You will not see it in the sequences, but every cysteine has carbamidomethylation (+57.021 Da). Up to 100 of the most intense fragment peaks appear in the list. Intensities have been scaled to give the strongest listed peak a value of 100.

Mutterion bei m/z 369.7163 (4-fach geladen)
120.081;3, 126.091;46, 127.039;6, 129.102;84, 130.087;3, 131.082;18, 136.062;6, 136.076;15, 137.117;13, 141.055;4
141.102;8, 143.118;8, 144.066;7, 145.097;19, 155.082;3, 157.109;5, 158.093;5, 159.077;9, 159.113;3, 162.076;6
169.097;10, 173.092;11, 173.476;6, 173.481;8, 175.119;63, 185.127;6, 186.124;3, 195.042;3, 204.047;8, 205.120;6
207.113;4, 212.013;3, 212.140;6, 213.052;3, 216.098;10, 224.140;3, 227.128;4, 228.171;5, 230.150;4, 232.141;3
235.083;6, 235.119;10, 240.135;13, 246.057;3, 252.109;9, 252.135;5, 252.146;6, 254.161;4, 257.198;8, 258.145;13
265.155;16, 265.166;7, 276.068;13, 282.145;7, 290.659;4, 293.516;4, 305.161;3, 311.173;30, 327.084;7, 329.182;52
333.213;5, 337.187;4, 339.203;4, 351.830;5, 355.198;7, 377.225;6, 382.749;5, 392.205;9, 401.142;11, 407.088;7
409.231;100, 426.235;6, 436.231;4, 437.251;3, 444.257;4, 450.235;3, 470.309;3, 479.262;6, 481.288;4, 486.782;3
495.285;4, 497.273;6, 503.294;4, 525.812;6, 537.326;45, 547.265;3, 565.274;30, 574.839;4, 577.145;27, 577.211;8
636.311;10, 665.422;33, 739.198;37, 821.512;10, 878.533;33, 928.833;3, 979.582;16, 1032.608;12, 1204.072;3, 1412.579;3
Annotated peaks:
m/z 131.08: int SA-CO
m/z 141.10: int AP-CO
m/z 143.12: a1
m/z 145.10: int AT-CO
m/z 155.08: int AT-H2O
m/z 157.11: y1-H2O
m/z 158.09: y1-NH3
m/z 159.08: int SA
m/z 169.10: int AP
m/z 173.09: int AT
m/z 175.12: y1
m/z 205.12: y3++
m/z 216.10: int TGG
m/z 228.17: int VK
m/z 230.15: a2
m/z 235.12: int PH
m/z 240.14: b2-H2O
m/z 257.20: int KK
m/z 258.15: b2
m/z 290.66: b6-H2O++
m/z 293.52: y8+++
m/z 311.17: b3-H2O
m/z 329.18: b3
m/z 333.21: y5++
m/z 382.75: y6++
m/z 392.21: y3-NH3
m/z 409.23: y3
m/z 426.24: b4
m/z 479.26: b5-H2O
m/z 481.29: y9-H2O++
m/z 497.27: b5
m/z 525.81: y10++
m/z 537.33: y4
m/z 665.42: y5
m/z 821.51: y7
m/z 878.53: y8
m/z 979.58: y9
m/z 1032.61: y10-H2O
First choice: [Acetyl]-KSAPATGGVKKPHR, very low, 35%; else K[Acetyl]SAPATGGVKKPHR, very low, 15%
The peaks do not settle the modification site.
Neutral mass: 1474.836 Da

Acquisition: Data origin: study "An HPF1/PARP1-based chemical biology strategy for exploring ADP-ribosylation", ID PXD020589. Sampled organism(s): Homo sapiens. Proteins were digested with trypsin. The software merged each recognised isotope cluster into one peak at charge 1.